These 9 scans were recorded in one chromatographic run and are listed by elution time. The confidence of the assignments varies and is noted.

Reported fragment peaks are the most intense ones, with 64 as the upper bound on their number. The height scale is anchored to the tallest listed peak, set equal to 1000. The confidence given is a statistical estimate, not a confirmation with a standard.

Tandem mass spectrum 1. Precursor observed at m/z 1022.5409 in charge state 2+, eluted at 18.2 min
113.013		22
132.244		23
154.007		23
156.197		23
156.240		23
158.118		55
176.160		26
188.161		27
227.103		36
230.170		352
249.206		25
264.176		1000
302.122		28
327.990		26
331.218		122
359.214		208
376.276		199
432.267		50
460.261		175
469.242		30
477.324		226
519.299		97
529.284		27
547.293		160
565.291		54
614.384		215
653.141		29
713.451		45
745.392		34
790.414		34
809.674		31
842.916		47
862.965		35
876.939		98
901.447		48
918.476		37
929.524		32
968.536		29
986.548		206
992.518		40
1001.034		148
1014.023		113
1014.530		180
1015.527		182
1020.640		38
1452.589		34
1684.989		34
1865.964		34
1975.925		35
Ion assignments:
376.276,y1 +K[TMT6plex]
477.324,y2 +T
614.384,y3 +H
713.451,y4 +V
929.524,y6 +SE
986.548,y7 +G
359.214,b1 +[TMT6plex]-E
460.261,b2 +T
547.293,b3 +S
968.536,y7-H2O
529.284,b3-H2O
331.218,a1
432.267,a2
519.299,a3
1014.023,precursor-NH3++
230.170,cleaved tag
1014.530,precursor-NH3++ M+1
Interpretation: [TMT6plex]-ETSPEQ[Deamidated]RGSEVHTK[TMT6plex] [85%]; [TMT6plex]-ETSPEQRGSEVHTK[TMT6plex] selected as M+1 [5%]
Either deamidation, or the instrument picked a heavier isotope.
Formula: C80[13C]8H144N22[15N]2O31
Backbone bonds with an ion: 9 of 13
Order not fixed by the main ion series: P4-R7, S9-E10

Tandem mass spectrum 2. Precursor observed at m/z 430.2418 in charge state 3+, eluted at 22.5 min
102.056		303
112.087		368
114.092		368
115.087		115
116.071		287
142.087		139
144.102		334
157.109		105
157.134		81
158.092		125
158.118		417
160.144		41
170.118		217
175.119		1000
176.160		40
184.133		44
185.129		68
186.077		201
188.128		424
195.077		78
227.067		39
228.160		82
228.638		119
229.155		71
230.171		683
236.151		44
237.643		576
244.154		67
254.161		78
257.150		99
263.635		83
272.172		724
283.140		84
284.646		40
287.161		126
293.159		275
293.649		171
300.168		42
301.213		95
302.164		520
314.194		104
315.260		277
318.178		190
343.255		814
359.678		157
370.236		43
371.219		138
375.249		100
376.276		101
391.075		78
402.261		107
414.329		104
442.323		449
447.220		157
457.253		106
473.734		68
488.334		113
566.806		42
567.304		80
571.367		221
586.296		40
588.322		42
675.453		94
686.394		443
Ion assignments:
175.119,y1 +R
237.643,y3++ +E[Methyl]R
302.164,y4++ +E
359.678,y5++ +D
473.734,y7++ +VE
343.255,b1 +[TMT6plex]-L
442.323,b2 +V
571.367,b3 +E
686.394,b4 +D
157.109,y1-H2O
158.092,y1-NH3
314.194,y2-NH3
457.253,y3-NH3
228.638,y3-H2O++
586.296,y4-NH3
293.159,y4-H2O++
293.649,y4-NH3++
315.260,a1
414.329,a2
272.172,internal E[Methyl]R-CO
300.168,internal E[Methyl]R
102.056,Imm-E
112.087,Imm-R-NH3
230.171,cleaved tag
Interpretation: [TMT6plex]-LVEDEE[Methyl]RR [75%]; [TMT6plex]-LVEDE[Methyl]ERR [10%]
These differ only in where the modification sits.

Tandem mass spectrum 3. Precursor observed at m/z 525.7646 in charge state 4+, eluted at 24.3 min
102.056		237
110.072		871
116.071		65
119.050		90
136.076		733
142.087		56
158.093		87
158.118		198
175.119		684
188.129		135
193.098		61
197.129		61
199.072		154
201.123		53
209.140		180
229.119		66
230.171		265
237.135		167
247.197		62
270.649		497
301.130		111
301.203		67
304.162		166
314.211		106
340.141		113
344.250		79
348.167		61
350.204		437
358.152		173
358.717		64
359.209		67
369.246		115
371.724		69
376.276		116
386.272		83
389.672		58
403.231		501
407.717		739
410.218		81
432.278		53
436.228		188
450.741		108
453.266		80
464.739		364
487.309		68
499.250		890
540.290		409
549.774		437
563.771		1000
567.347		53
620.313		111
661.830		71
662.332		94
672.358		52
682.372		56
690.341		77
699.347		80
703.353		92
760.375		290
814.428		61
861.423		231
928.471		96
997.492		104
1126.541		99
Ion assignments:
175.119,y1 +R
304.162,y2 +E
403.231,y3 +V
540.290,y4 +H
270.649,y4++
703.353,y5 +Y
760.375,y6 +G
861.423,y7 +T
386.272,b1 +[TMT6plex]-R
350.204,b4++ +PTD
814.428,b5 +D
407.717,b5++
436.228,b6++ +G
928.471,b7 +G
464.739,b7++
997.492,b8 +S[Dehydrated]
499.250,b8++
1126.541,b9 +E
563.771,b9++
620.313,b10++ +I
699.347,b12++ +TG
158.093,y1-NH3
567.347,b3-NH3
682.372,b4-NH3
661.830,b11-H2O++
690.341,b12-H2O++
199.072,internal S[Dehydrated]E
201.123,internal VE-CO
209.140,internal HV-CO
229.119,internal VE
237.135,internal HV
301.130,internal YH
358.152,internal GYH
102.056,Imm-E
110.072,Imm-H
136.076,Imm-Y
230.171,cleaved tag
662.332,b11-H2O++ M+1
Interpretation: [TMT6plex]-RPTDDGGS[Dehydrated]EITGYHVER [85%]; other [15%]
Formula: C86[13C]4H139N26[15N]O31
Backbone bonds with an ion: 14 of 16
Order not fixed by the main ion series: P2-D4

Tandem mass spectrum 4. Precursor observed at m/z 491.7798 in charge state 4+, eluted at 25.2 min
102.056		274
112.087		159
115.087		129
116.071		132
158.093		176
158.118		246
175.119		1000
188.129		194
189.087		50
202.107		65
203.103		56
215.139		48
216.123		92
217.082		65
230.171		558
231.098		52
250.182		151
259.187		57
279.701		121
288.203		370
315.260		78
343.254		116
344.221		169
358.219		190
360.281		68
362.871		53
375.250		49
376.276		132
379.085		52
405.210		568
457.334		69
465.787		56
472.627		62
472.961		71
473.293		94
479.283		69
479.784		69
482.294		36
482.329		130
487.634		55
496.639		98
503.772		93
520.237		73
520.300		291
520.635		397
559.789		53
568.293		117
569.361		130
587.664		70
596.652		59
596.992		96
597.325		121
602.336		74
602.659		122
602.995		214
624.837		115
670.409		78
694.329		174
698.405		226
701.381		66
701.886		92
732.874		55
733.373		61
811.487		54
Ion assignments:
175.119,y1 +R
405.210,y3 +TE
520.237,y4 +D
503.772,y6++ +EK[TMT6plex]
568.293,y7++ +E
624.837,y8++ +L
732.874,y10++ +SE
343.254,b1 +[TMT6plex]-L
250.182,b2++ +R
358.219,b4++ +SE
479.283,b6++ +LE
520.300,b9+++ +EK[TMT6plex]D
596.992,b11+++ +TE
158.093,y1-NH3
482.329,b2-NH3
569.361,b3-NH3
698.405,b4-NH3
811.487,b5-NH3
315.260,a1
189.087,internal SE-CO
203.103,internal TE-CO
217.082,internal SE
231.098,internal TE
473.293,internal K[TMT6plex]D
602.336,internal EK[TMT6plex]D
102.056,Imm-E
112.087,Imm-R-NH3
230.171,cleaved tag
479.784,b6++ M+1
520.635,b9+++ M+1
597.325,b11+++ M+1
733.373,y10++ M+1
Interpretation: [TMT6plex]-LRSELEEK[TMT6plex]DTER selected as M+1 [99%]
Formula: C77[13C]8H145N21[15N]2O29
Backbone bonds with an ion: 8 of 11
Order not fixed by the main ion series: S3-E4, E7-K8, T10-E11

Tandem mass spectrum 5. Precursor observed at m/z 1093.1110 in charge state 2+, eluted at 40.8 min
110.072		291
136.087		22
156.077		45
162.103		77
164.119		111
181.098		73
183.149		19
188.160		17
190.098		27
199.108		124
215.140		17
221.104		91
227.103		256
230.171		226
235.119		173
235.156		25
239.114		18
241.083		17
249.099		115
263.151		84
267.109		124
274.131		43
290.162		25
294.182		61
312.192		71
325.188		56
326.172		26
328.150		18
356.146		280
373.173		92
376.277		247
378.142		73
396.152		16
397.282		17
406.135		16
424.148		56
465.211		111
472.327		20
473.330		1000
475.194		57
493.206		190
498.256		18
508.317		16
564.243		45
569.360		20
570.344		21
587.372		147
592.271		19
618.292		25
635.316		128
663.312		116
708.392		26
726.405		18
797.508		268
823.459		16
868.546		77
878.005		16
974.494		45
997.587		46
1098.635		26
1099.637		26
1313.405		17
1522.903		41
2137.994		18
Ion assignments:
376.277,y1 +K[TMT6plex]
473.330,y2 +P
587.372,y3 +N
797.508,y5 +PL
868.546,y6 +A
997.587,y7 +E
1098.635,y8 +T
1522.903,y12
663.312,b6
974.494,b9 +PTL
569.360,y3-H2O
570.344,y3-NH3
635.316,a6
181.098,internal PT-H2O
199.108,internal PT
215.140,internal TL
227.103,internal PE
235.119,internal HP
239.114,internal EH-CO
249.099,internal EH-H2O
267.109,internal EH
294.182,internal PTL-H2O
312.192,internal PTL
325.188,internal PLN
356.146,internal PEE
378.142,internal EEH-H2O
396.152,internal EEH
465.211,internal EHPT
493.206,internal PEEH
110.072,Imm-H
230.171,cleaved tag
1099.637,y8 M+1
Interpretation: VAPEEHPTLLTEAPLNPK[TMT6plex] [99%]
Formula: C96[13C]4H162N23[15N]O30
Backbone bonds with an ion: 9 of 17
Order not fixed by the main ion series: V1-H6, P7-L9, P14-L15

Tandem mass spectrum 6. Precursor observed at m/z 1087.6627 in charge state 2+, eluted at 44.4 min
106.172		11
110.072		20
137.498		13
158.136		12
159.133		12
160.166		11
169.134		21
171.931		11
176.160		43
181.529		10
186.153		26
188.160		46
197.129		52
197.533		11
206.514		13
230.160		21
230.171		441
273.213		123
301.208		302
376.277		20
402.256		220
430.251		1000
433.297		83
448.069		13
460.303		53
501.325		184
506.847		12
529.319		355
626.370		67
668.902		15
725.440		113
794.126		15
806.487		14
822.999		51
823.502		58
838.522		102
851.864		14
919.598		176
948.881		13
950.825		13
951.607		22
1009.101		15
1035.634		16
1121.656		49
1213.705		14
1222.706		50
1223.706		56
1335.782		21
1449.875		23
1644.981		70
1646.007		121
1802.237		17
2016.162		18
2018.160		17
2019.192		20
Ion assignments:
376.277,y1 +K[TMT6plex]
433.297,y2 +G
919.598,y4 +K[TMT6plex]E
1121.656,y6 +SD
1222.706,y7 +T
1335.782,y8 +L
1644.981,y11 +PVL
822.999,y11++
301.208,b1 +[TMT6plex]-A
430.251,b2 +E
529.319,b3 +V
626.370,b4 +P
725.440,b5 +V
838.522,b6 +L
951.607,b7 +L
806.487,b11++
273.213,a1
402.256,a2
501.325,a3
169.134,internal VP-CO
197.129,internal VP
230.171,cleaved tag
823.502,y11++ M+1
1223.706,y7 M+1
Interpretation: [TMT6plex]-AEVPVLLTSDK[TMT6plex]EGK[TMT6plex] selected as M+1 [99%]
Formula: C89[13C]12H172N19[15N]3O29
Backbone bonds with an ion: 12 of 13
Order not fixed by the main ion series: S9-D10

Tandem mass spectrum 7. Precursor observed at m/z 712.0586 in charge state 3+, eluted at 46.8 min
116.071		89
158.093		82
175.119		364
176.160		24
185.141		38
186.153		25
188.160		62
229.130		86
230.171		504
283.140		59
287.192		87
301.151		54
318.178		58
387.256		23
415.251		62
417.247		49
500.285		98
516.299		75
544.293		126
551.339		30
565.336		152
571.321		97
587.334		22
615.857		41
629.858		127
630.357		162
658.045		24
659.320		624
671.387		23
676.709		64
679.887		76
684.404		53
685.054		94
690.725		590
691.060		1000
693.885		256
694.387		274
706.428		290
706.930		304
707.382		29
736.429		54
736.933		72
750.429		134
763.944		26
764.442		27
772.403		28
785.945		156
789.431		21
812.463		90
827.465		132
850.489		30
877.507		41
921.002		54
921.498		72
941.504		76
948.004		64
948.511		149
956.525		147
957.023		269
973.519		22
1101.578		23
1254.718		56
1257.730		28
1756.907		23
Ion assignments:
175.119,y1 +R
318.178,y2 +E[Methyl]
417.247,y3 +V
287.192,b1 +[TMT6plex]-G
415.251,b2 +Q
544.293,b3 +E
659.320,b4 +D
772.403,b5 +L
565.336,b6++ +K[TMT6plex]
629.858,b7++ +E
693.885,b8++ +Q
750.429,b9++ +L
785.945,b10++ +A
158.093,y1-NH3
301.151,y2-NH3
500.285,y4-CH4SO
571.321,y5-CH4SO
684.404,y6-CH4SO
812.463,y7-CH4SO
941.504,y8-CH4SO
387.256,a2
516.299,a3
690.725,precursor-CH4SO+++
230.171,cleaved tag
630.357,b7++ M+1
691.060,precursor-CH4SO+++ M+1
694.387,b8++ M+1
Interpretation: [TMT6plex]-GQEDLK[TMT6plex]EQLAM[Oxidation]VE[Methyl]R [90%]
Formula: C85[13C]8H158N22[15N]2O30S
Backbone bonds with an ion: 13 of 13
Order not fixed by the main ion series: none

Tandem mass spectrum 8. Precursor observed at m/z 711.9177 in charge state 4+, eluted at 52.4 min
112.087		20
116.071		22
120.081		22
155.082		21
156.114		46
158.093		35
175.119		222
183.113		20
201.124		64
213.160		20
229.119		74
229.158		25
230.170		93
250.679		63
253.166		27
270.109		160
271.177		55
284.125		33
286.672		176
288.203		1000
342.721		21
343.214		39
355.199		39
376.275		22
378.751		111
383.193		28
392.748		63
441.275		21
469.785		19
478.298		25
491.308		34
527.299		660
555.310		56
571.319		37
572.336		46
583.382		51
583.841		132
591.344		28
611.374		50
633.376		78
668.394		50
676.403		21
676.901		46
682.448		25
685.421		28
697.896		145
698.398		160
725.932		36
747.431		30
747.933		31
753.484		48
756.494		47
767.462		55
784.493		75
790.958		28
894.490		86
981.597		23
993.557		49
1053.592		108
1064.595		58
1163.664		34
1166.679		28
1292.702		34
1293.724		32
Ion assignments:
175.119,y1 +R
288.203,y2 +I
571.319,y5 +PAD
591.344,y9++
676.403,y11++ +AV
725.932,y12++ +V
229.158,b2++ +[TMT6plex]-AR
572.336,b3 +D
286.672,b3++
685.421,b4 +I
343.214,b4++
784.493,b5 +V
392.748,b5++
441.275,b6++ +P
469.785,b7++ +G
1053.592,b8 +D
527.299,b8++
1166.679,b9 +I
583.841,b9++
633.376,b10++ +V
697.896,b11++ +E
747.431,b12++ +V
158.093,y1-NH3
271.177,y2-NH3
1163.664,y9-H2O
555.310,b3-NH3
668.394,b4-NH3
767.462,b5-NH3
756.494,a5
155.082,internal PG
201.124,internal DI-CO
213.160,internal IV
229.119,internal DI
270.109,internal PGD
284.125,internal PAD
383.193,internal PGDI
611.374,internal VGD[Dehydrated]K[TMT6plex]
112.087,Imm-R-NH3
230.170,cleaved tag
698.398,b11++ M+1
747.933,b12++ M+1
Interpretation: [TMT6plex]-ARDIVPGDIVEVAVGD[Dehydrated]K[TMT6plex]VPADIR [65%]; [TMT6plex]-ARDIVPGDIVEVAVGD[Dehydrated]K[TMT6plex]VPADLR [20%]; other [15%]
I/L variants: identical fragment masses.

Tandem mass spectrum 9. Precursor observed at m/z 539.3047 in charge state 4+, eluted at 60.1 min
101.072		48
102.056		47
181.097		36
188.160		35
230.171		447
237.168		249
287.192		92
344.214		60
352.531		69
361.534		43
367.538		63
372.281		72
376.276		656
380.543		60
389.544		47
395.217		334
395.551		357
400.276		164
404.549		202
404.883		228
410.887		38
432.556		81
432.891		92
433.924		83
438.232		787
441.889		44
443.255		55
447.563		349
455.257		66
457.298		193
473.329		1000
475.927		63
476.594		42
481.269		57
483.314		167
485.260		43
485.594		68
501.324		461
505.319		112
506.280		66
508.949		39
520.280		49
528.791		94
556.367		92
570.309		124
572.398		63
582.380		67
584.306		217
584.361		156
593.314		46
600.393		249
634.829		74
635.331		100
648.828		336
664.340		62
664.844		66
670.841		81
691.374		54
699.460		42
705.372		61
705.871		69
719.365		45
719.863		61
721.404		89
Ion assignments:
376.276,y1 +K[TMT6plex]
473.329,y2 +P
237.168,y2++
664.340,y9++
287.192,b1 +[TMT6plex]-G
400.276,b2 +L
501.324,b3 +T
600.393,b4 +V
699.460,b5 +V
584.361,y3-H2O
719.365,y10-H2O++
719.863,y10-NH3++
483.314,b3-H2O
582.380,b4-H2O
372.281,a2
572.398,a4
101.072,Imm-Q
102.056,Imm-E
230.171,cleaved tag
664.844,y9++ M+1
Interpretation: [TMT6plex]-GLTVVQAFQELVEPK[TMT6plex] with a calcium ion in place of two protons (+37.947 Da) (unlocalised) [90%]

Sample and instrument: Sample from Mus musculus. Conditions of this sample: strain: C57BL/6 background; material: tibialis anterior muscle; health: mixed: healthy and Duchenne muscular dystrophy models; time: 80 weeks of age; multiplexed genotypes: wild type, mdx, mdx52 (3 mice each); fraction: IEF fraction 60. Digestion protease: trypsin. The measurements used Q Exactive as the mass spectrometer and HCD for fragmentation.